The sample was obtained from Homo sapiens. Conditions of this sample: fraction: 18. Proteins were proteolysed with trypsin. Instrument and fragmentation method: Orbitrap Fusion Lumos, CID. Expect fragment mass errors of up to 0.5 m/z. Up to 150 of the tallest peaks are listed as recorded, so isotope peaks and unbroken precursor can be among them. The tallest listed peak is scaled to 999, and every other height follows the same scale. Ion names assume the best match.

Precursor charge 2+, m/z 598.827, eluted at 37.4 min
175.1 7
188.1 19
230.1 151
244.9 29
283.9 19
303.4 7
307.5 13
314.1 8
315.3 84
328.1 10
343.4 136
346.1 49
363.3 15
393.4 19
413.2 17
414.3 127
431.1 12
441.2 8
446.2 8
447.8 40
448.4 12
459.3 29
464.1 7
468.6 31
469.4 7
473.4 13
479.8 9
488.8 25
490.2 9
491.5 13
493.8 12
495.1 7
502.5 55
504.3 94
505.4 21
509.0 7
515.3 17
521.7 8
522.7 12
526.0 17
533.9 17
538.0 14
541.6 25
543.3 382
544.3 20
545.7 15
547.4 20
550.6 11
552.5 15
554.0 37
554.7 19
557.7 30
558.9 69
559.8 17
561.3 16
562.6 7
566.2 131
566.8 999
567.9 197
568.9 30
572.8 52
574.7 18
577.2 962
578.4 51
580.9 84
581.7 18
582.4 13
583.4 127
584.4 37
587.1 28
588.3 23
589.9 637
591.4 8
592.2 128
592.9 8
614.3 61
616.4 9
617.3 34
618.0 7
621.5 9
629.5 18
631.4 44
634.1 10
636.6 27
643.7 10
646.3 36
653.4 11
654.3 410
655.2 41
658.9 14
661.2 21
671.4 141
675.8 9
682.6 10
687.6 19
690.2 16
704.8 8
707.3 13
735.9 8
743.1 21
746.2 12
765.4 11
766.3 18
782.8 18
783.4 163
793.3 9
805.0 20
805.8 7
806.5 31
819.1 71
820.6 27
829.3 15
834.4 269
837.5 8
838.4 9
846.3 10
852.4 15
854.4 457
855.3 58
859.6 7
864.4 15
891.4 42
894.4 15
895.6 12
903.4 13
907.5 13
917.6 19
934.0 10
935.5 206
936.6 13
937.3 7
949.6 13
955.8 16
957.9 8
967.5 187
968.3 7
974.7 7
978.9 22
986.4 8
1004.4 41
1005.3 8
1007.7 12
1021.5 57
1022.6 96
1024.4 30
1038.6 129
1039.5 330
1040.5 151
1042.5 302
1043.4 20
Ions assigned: y5 = 583.4, y6 = 654.3, y7 = 783.4, y8 = 854.4, b1 = 343.4, b2 = 414.3, b3 = 543.3, b4 = 614.3, b5 = 671.4, b6 = 834.4, b7 = 935.5, b8 = 1022.6, y5-NH3 = 566.2, b8-H2O = 1004.4, a1 = 315.3, a6 = 806.5, parent-H2O(2+) = 589.9, b3 iso1 = 544.3, y5 iso1 = 584.4, y6 iso1 = 655.2, y8 iso1 = 855.3, b7 iso1 = 936.6, b8-H2O iso1 = 1005.3
ID: [+229.1629]-LAEAGYTSR, probability 99%
PTMs: a TMT 6/10/11-plex tag on the N-terminus; Molecular formula: C49[13C]4H86N13[15N]O17; Calculated mass: 1195.6400 Da; Cleavages seen: 8 of 8; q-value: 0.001; Protein's organism: Homo sapiens; Stretches of unproven order: none